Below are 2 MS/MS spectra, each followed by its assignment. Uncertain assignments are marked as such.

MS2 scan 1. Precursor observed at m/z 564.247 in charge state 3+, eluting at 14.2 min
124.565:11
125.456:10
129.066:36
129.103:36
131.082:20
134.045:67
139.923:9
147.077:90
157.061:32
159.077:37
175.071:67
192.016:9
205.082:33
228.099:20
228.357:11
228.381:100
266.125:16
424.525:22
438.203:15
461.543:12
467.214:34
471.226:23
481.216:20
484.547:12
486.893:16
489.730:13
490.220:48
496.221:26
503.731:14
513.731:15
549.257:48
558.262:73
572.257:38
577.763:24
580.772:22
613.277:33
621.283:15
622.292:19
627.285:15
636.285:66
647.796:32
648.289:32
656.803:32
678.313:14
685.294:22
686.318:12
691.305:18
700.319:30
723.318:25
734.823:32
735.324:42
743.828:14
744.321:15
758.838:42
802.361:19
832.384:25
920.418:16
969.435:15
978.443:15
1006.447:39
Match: SSAGERHGSHHQQSAD
Confidence in the match: 99%
Competing matches: -
Cleavages seen: 9 of 15
Ions assigned: {"147.077": "a2", "134.045": "y1", "175.071": "b2", "636.285": "b12^2", "490.220": "internal SHHQ", "758.838": "y14^2", "735.324": "b14-17^2", "1006.447": "b10", "572.257": "b11^2", "159.077": "internal SA", "129.066": "internal AG", "205.082": "y2", "157.061": "b2-18", "734.823": "b14-18^2", "700.319": "b13^2", "723.318": "y13^2", "685.294": "y6", "228.099": "b3-18", "131.082": "internal SA-28", "481.216": "internal HQQS", "802.361": "y15^2", "691.305": "b13-18^2", "266.125": "internal HQ", "627.285": "b12-18^2", "621.283": "y11-18^2", "503.731": "b10^2", "743.828": "b14^2"}

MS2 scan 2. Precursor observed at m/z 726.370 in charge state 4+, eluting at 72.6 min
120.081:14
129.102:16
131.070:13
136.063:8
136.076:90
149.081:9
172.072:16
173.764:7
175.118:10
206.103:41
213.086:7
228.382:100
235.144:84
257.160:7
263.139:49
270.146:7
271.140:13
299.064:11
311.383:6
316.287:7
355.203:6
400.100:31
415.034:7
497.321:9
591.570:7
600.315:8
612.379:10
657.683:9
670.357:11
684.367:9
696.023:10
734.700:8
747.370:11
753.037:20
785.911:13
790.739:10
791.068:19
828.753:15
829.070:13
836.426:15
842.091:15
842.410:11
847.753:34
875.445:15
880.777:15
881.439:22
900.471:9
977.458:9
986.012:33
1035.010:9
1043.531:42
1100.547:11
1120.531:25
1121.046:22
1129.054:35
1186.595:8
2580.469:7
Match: VYVGNLGNN[Deamidated]GNKTELERAFGYYGPLR
Confidence in the match: 80%
Competing matches: VYVGNLGN[Deamidated]NGNKTELERAFGYYGPLR [15%]
Ions assigned (first sequence): {"136.076": "immonium Y", "235.144": "a2", "263.139": "b2", "1043.531": "y9", "1129.054": "y20^2", "847.753": "y23^3", "986.012": "y17^2", "1120.531": "y20-17^2", "753.037": "y20^3", "791.068": "y21^3 13C", "172.072": "internal GN", "880.777": "y24^3", "836.426": "y14^2", "828.753": "y22^3", "120.081": "immonium F", "271.140": "internal VGN", "785.911": "y13^2", "1100.547": "y19^2", "175.118": "y1", "696.023": "y18^3", "790.739": "y21^3", "657.683": "y17^3", "1035.010": "y18-17^2", "900.471": "y15^2", "600.315": "y10^2"}

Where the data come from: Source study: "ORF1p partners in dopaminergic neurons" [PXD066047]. The study's record names Homo sapiens and Mus musculus. The study identifies protein partners of endogenous LINE-1 ORF1p in differentiated dopaminergic neurons (human LUHMES and mouse MN9D) by immunoprecipitation with ORF1p antibodies versus rabbit IgG control, followed by quantitative LC-MS/MS. Proteins were proteolysed with trypsin. Measured on Orbitrap Exploris 480 (HCD).